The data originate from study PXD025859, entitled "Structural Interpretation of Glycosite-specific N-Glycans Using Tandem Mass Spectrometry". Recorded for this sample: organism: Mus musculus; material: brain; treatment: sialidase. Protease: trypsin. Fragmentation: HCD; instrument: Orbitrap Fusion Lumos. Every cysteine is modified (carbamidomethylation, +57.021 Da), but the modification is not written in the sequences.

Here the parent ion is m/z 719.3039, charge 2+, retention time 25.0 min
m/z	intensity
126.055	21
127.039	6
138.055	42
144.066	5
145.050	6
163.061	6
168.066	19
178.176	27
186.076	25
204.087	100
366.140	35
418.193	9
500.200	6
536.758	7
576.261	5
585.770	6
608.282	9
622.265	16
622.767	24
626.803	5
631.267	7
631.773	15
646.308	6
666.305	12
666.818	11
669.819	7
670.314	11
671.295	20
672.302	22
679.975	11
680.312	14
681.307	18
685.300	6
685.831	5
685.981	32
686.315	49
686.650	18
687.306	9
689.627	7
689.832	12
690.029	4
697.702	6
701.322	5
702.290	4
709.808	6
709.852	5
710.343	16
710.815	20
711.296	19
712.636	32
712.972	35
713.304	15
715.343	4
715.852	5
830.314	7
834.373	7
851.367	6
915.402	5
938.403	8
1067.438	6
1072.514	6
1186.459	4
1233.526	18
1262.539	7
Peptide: PGSEESGADCSVSR
Chance of being right: 65%
Other contenders: n/a
Neutral mass: 1436.593 Da
Labelled peaks: 608.28 (y5+), 938.40 (y9+), 830.31 (b9+), 1067.44 (y10+), 851.37 (y8+), 500.20 (b5+)